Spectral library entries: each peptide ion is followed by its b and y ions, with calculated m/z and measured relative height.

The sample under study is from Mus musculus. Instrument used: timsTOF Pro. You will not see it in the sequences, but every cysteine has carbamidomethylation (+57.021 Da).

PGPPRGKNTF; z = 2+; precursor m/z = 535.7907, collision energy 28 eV
381.177	679	y3
505.288	116	b5
562.310	582	b6
690.405	999	b7
722.394	562	y6
804.448	553	b8
819.447	378	y7
905.495	456	b9
916.500	708	y8
973.521	931	y9

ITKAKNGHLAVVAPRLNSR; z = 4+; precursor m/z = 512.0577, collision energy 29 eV
376.194	420	y3
407.238	613	y7^2
425.748	719	b8^2
456.772	526	y8^2
482.290	286	b9^2
489.278	659	y4
506.307	999	y9^2
541.825	726	y10^2
598.367	726	y11^2
645.379	906	y5
666.897	406	y12^2
695.407	526	y13^2
742.432	400	y6
752.429	653	y14^2
816.476	659	y15^2
850.489	280	b8
851.995	413	y16^2

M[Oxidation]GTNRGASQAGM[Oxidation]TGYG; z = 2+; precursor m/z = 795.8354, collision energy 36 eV
296.124	755	y3
397.172	563	y4
576.256	478	b5
601.229	563	y6
672.266	510	y7
704.314	553	b7
791.346	96	b8
800.324	96	y8
887.356	563	y9
919.405	776	b9
990.442	999	b10
1015.415	96	y11
1047.464	521	b11